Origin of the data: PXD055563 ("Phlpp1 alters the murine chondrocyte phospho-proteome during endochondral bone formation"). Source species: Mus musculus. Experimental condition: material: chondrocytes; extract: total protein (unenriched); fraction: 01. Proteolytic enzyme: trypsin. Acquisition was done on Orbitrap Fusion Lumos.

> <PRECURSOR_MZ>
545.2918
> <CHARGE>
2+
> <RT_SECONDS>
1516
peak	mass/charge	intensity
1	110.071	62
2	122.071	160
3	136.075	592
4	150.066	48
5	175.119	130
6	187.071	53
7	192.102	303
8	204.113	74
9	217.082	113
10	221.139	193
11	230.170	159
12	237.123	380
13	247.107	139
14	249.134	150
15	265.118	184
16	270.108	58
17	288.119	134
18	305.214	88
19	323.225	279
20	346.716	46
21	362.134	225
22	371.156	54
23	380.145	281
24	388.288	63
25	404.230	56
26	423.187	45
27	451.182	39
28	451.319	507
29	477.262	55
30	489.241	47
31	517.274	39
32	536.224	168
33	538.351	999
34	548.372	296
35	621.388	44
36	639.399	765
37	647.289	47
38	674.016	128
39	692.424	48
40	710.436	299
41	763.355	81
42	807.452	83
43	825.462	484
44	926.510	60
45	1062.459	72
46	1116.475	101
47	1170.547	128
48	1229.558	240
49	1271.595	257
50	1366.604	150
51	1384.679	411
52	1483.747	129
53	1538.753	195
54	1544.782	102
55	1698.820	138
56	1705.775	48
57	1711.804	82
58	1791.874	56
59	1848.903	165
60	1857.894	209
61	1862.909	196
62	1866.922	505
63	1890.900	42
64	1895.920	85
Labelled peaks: 136.075 is immonium Y, 187.071 is int(DA), 217.082 is int(TD), 237.123 is a(2), 247.107 is b(2)-H2O, 265.118 is b(2), 270.108 is int(TDA-H2O), 288.119 is int(TDA), 305.214 is whole tag, 346.716 is y(4)-H2O++, 362.134 is b(3)-H2O, 380.145 is b(3), 404.230 is y(5)-H2O++, 423.187 is a(4), 451.182 is b(4), 451.319 is y(1), 538.351 is y(2), 621.388 is y(3)-H2O, 639.399 is y(3), 692.424 is y(4)-H2O, 710.436 is y(4), 807.452 is y(5)-H2O, 825.462 is y(5), 926.510 is y(6)
Best match: YTDATSK[+304.2071] (high, 99%)
Modifications: a TMTpro tag on K7
Formula: C41[13C]7H77N9[15N]2O17
Calculated mass: 1088.5674 Da
Precursor mass error: +1.5 ppm
Cleavages seen: 6 of 6
Source protein: DnaJ homolog subfamily C member 3 (Dnajc3, Q91YW3)
Residues: 284-290
Precursor neutral mass: 1088.569 Da